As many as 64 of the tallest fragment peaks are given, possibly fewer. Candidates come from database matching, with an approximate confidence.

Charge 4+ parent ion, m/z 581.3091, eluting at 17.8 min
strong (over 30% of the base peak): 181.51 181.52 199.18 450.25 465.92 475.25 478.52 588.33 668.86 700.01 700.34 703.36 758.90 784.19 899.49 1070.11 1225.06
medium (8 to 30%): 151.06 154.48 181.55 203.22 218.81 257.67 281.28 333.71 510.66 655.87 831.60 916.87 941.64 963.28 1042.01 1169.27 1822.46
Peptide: RGASPTRPNKDGVSPVDLAQEK - 0.60
Measured neutral mass: 2321.207 Da
Annotated peaks: 475.25 y4, 588.33 y5, 703.36 y6, 899.49 y8, 450.25 y8++, 668.86 b13++

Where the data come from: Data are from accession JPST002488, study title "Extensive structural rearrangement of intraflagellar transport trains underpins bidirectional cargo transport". The sample is from Chlamydomonas reinhardtii. The protease used was trypsin. These spectra were measured on Orbitrap Eclipse.